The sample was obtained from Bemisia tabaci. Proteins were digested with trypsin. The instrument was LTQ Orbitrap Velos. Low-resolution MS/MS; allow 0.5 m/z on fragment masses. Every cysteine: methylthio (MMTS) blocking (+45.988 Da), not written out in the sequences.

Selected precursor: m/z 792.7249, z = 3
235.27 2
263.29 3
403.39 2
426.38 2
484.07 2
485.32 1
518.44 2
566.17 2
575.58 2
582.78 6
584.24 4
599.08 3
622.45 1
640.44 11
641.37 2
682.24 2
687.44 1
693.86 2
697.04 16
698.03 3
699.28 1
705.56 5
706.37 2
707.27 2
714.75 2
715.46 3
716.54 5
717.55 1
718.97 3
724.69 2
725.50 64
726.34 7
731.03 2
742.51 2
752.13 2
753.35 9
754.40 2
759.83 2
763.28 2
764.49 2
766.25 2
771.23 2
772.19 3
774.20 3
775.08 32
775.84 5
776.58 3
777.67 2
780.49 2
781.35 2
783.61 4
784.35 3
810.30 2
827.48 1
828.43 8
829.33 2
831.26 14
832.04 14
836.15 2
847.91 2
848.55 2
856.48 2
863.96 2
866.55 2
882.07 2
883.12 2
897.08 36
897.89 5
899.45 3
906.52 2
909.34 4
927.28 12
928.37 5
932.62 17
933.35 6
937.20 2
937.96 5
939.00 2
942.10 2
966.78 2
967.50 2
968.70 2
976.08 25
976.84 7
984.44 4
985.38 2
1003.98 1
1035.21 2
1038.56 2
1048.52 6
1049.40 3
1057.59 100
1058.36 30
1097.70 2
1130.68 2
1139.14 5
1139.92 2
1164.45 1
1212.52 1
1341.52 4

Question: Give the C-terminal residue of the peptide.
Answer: Arginine, written R.

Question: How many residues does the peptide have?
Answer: Residues: 21.

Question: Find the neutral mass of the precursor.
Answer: Computed: 2375.153 Da. Method: (m/z − 1.00728) × 3.

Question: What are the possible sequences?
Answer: VYYSAMLVGLDEPSVQTPNHR
Assignment confidence: 99%

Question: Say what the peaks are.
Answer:
235.27  a2
263.29  b2
582.78  y10²⁺
584.24  b5
640.44  y11²⁺
697.04  y12²⁺
715.46  b6
725.50  y13²⁺
775.08  y14²⁺
828.43  b7
829.33  b7+i
831.26  y15²⁺
897.08  y16²⁺
927.28  b8 or b17²⁺
932.62  y17²⁺
976.08  y18²⁺ or b18²⁺
984.44  b9
985.38  b9+i
1057.59  y19²⁺
1139.14  y20²⁺
1341.52  b12

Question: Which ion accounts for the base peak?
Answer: Assignment for m/z 1057.59: y19²⁺, i.e. the last 19 residues (YSAMLVGLDEPSVQTPNHR), charge 2+.

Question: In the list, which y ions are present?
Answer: y10, y11, y12, y13, y14, y15, y16, y17, y19 and y20.

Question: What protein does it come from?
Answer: Phosphatidylethanolamine-binding protein (BEMITA_LOCUS10121, A0A9P0AHS1), residues 106 to 126.